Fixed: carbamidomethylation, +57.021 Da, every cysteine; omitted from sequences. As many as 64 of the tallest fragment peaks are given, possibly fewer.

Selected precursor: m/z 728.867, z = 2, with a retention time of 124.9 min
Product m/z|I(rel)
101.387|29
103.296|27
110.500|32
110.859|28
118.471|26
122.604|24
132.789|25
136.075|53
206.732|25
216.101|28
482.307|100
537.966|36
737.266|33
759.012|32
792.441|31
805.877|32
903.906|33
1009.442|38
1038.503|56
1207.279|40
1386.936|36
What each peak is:
482.307 → y4
792.441 → y6 +FY
1038.503 → y8 +MD
136.075 → immonium Y
Proposed sequence: AALYMDFYPPLR
Probability correct: 0.90
Runners-up: none found
Modified residues: none
Monoisotopic mass: 1455.7221 Da
Intensity explained: 31%
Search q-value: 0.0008
Protein's organism: Sparus aurata
Precursor neutral mass: 1455.719 Da
Order not shown by the fragments: A1-Y4, M5-D6, F7-Y8, P9-R12

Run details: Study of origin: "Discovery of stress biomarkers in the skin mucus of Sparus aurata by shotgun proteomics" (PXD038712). The sample was prepared from Sparus aurata. Protein cleavage by trypsin. The instrument used was Q Exactive.